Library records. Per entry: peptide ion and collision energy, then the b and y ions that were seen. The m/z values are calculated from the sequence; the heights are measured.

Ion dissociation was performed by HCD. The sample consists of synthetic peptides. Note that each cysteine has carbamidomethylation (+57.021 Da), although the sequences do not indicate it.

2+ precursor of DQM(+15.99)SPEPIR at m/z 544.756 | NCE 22
x=611.351 y=100 y5
x=698.383 y=82 y6
x=845.419 y=78 y7
x=244.093 y=69 b2
x=391.128 y=47 b3
x=478.160 y=43 b4
x=385.256 y=41 y3
x=423.213 y=24 y7^2
x=175.119 y=16 y1
x=704.256 y=15 b6
x=487.242 y=13 y8^2
x=914.392 y=8 b8
x=514.298 y=5 y4
x=288.203 y=1 y2

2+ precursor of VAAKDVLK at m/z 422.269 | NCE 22
x=372.734 y=100 y7^2
x=673.424 y=90 y6
x=171.113 y=53 b2
x=147.113 y=38 y1
x=744.461 y=36 y7
x=697.424 y=34 b7
x=337.216 y=33 y6^2
x=359.265 y=24 y3
x=485.272 y=24 b5
x=602.387 y=14 y5
x=584.340 y=12 b6
x=474.292 y=9 y4
x=242.150 y=6 b3
x=260.197 y=5 y2
x=370.245 y=3 b4

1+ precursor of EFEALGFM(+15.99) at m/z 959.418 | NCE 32
x=166.053 y=100 y1
x=313.122 y=53 y2
x=406.161 y=42 b3
x=277.118 y=33 b2
x=370.143 y=33 y3
x=483.227 y=26 y4
x=477.198 y=17 b4
x=554.264 y=8 y5
x=647.304 y=5 b6
x=590.282 y=2 b5

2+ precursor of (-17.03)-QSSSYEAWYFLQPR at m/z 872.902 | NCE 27
x=272.172 y=100 y2
x=823.446 y=78 y6
x=736.278 y=62 b7
x=660.383 y=59 y5
x=1009.525 y=58 y7
x=400.230 y=49 y3
x=665.241 y=49 b6
x=1080.562 y=47 y8
x=922.358 y=32 b8
x=1209.605 y=28 y9
x=513.314 y=22 y4
x=536.199 y=21 b5
x=1085.421 y=18 b9
x=373.135 y=14 b4
x=175.119 y=9 y1
x=1232.490 y=7 b10
x=1372.668 y=3 y10
x=286.103 y=2 b3